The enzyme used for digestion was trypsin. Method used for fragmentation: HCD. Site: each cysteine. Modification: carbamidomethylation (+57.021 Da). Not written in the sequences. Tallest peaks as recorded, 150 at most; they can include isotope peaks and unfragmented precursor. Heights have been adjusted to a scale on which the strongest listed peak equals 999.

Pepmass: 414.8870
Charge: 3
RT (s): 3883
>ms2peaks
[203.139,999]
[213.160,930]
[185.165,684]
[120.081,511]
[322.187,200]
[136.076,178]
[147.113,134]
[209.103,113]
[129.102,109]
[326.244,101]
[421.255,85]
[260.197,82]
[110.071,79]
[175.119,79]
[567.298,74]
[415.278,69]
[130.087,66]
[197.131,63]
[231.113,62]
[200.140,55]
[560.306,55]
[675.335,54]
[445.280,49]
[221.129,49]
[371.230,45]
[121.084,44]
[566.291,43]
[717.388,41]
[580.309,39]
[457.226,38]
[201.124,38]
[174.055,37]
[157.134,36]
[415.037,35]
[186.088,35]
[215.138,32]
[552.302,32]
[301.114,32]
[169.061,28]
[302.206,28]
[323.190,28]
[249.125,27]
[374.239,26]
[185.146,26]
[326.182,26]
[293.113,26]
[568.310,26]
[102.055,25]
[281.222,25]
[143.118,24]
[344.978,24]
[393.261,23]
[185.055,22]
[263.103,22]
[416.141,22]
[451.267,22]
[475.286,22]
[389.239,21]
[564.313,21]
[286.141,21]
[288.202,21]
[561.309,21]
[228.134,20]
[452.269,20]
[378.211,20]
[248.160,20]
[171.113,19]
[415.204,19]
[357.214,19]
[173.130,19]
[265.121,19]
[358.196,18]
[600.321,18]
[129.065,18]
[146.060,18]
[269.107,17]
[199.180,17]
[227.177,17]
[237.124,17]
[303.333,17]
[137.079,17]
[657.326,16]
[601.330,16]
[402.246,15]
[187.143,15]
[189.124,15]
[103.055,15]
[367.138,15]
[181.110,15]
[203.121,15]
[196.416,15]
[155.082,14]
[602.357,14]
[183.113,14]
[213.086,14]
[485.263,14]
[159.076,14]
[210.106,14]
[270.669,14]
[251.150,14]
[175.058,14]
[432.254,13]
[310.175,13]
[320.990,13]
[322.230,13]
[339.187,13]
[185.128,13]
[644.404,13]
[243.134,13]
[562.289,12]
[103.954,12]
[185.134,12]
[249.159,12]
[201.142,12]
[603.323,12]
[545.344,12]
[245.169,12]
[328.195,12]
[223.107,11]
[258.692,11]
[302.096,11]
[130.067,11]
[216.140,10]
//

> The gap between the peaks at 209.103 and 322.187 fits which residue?
Between the peaks lies a gap of 113.084, matching leucine or isoleucine (L/I), for which the residue mass is 113.084.

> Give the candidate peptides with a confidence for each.
AHLVFDDANIK [0.99]

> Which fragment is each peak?
120.081 imm. F | 322.187 b(3) | 147.113 y(1) | 209.103 b(2) | 129.102 y(1)-H2O | 421.255 b(4) | 260.197 y(2) | 110.071 imm. H | 130.087 y(1)-NH3 | 560.306 y(5) | 675.335 y(6) | 445.280 y(4) | 121.084 imm. F 13C | 301.114 internal-DAN | 323.190 b(3) 13C | 374.239 y(3) | 393.261 a(4) | 416.141 internal-DDAN | 561.309 y(5) 13C | 357.214 y(3)-NH3 | 657.326 y(6)-H2O | 181.110 a(2) | 210.106 b(2) 13C | 302.096 internal-DDA

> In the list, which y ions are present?
y1, y2, y3, y4, y5 and y6.

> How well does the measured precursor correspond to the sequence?
That is an error of -1.0 ppm, since the calculated m/z is 414.8874.